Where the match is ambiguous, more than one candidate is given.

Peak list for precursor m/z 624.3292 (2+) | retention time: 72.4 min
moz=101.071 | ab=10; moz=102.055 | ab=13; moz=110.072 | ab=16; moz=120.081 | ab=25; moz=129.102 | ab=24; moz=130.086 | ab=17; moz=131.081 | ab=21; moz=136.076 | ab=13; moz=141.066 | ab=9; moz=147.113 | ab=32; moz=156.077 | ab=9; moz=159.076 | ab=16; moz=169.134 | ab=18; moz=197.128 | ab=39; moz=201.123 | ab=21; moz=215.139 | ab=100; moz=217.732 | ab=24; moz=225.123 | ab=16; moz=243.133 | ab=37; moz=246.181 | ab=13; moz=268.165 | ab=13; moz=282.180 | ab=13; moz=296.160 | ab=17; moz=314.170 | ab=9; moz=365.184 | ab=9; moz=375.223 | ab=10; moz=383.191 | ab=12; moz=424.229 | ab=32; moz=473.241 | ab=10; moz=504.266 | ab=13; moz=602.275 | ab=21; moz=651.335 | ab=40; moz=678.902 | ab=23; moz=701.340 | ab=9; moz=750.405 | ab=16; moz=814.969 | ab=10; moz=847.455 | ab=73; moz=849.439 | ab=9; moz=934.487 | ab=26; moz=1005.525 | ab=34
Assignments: 147.11 y1 +K | 246.18 y2 +V | 375.22 y3 +E | 504.27 y4 +E | 651.34 y5 +F | 750.41 y6 +V | 847.46 y7 +P | 424.23 y7++ | 934.49 y8 +S | 1005.53 y9 +A | 243.13 b2 +EL | 314.17 b3 +A | 129.10 y1-H2O | 130.09 y1-NH3 | 225.12 b2-H2O | 296.16 b3-H2O | 383.19 b4-H2O | 102.06 a1 | 215.14 a2 | 131.08 int(AS-CO) | 141.07 int(AS-H2O) | 159.08 int(AS) | 169.13 int(PV-CO) | 197.13 int(PV) | 473.24 int(PVFE) | 120.08 Imm-F
First choice: ELASPVFEEVK
Assignment confidence: confident, 99%
Competing matches: none in contention
Chemical formula: C57H90N12O19; Monoisotopic mass: 1246.6445 Da; Bonds covered: 9 of 10; Source protein: Tryptophan--tRNA ligase, mitochondrial (Wars2, Q9CYK1); Residues: 344-354; Organism: Mus musculus; Stretches of unproven order: E1-L2

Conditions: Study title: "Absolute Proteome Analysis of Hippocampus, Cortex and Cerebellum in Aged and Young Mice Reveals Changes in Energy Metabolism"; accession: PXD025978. The sample is from Mus musculus. Recorded for this sample: strain: C57BL/10J; extract: SDS lysate, MED FASP LysC and trypsin digest. Cleavage enzyme: trypsin. Acquired on Q Exactive HF with HCD.